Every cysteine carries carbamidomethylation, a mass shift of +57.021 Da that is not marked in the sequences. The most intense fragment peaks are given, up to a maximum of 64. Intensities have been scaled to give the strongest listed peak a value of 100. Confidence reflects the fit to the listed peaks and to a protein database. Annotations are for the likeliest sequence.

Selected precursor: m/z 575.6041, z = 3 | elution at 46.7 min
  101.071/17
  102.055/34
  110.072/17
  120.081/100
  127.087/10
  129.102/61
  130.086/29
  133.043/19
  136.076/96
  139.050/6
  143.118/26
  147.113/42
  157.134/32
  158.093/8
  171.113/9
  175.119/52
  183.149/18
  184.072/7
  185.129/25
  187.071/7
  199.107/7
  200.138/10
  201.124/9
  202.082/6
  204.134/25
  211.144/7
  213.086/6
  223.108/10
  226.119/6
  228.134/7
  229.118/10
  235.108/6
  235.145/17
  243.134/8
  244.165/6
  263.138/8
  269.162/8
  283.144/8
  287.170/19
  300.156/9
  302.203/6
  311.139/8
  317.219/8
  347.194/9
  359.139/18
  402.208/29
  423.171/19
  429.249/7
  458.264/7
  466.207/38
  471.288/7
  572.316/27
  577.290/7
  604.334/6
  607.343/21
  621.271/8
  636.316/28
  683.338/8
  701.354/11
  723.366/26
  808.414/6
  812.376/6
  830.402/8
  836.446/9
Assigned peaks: 175.12 = y(1), 466.21 = y(4), 636.32 = y(6), 263.14 = b(2), 423.17 = b(3), 621.27 = b(5), 158.09 = y(1)-NH3, 402.21 = y(4)-CH4SO, 572.32 = y(6)-CH4SO, 701.35 = y(7)-CH4SO, 830.40 = y(8)-CH4SO, 235.15 = a(2), 228.13 = internal GIG, 300.16 = internal EGI, 359.14 = internal CPT, 102.06 = imm E, 133.04 = imm C(cam), 136.08 = imm Y
Match: YVCPTPIEEGIGM(+15.99)SR
Chance of being right: 90%
PTMs: oxidation on M13
Mass error: -0.3 ppm
Matched intensity: 39%
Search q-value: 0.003
Protein: Long-chain acyl-CoA synthetase 3 (U5TRJ3)
Organism: Phaeodactylum tricornutum
Precursor neutral mass: 1723.790 Da

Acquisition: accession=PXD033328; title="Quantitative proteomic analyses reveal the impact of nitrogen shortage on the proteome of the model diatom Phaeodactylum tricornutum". The sample originates from Phaeodactylum tricornutum. Sample conditions: strain: Pt1 CCMP2561; material: cells; time: 7 days. Digestion was done with trypsin. The fragmentation method was HCD, and the measurements were made on Q Exactive HF.